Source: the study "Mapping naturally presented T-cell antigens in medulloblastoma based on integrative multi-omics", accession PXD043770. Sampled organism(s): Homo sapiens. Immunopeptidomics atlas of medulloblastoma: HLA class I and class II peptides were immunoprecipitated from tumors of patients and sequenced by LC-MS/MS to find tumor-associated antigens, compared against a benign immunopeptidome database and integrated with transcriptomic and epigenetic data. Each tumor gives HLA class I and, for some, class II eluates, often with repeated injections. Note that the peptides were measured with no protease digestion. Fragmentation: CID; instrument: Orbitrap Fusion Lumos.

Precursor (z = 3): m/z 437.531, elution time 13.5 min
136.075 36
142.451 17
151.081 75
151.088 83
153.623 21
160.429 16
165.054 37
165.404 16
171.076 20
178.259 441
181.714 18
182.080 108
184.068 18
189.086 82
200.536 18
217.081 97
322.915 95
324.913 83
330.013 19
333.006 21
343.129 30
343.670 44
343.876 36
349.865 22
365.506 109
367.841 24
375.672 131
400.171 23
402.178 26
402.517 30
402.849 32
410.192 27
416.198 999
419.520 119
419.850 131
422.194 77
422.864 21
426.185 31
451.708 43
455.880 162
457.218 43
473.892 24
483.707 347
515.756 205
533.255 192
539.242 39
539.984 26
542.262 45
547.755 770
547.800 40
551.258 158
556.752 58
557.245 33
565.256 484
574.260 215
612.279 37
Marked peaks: 182.080 y1, 375.672 y5 2+, 483.707 y7 2+, 547.755 y8 2+, 365.506 y8 3+, 612.279 y9 2+, 217.081 b2, 565.256 b9 2+, 343.670 y5-CH4SO 2+, 451.708 y7-CH4SO 2+, 515.756 y8-CH4SO 2+, 539.242 y8-NH3 2+, 189.086 a2, 416.198 p-CH4SO 3+, 136.075 Imm-Y
Likeliest peptide: SEKSEM(ox)QRHY (high)
Backbone bonds with an ion: 5 of 9
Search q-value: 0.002
Protein match: TLE family member 5 (TLE5, Q08117)
Location: 52-61
Measured neutral mass: 1309.571 Da
Residues the ladder does not order: S4-E5, M6-H9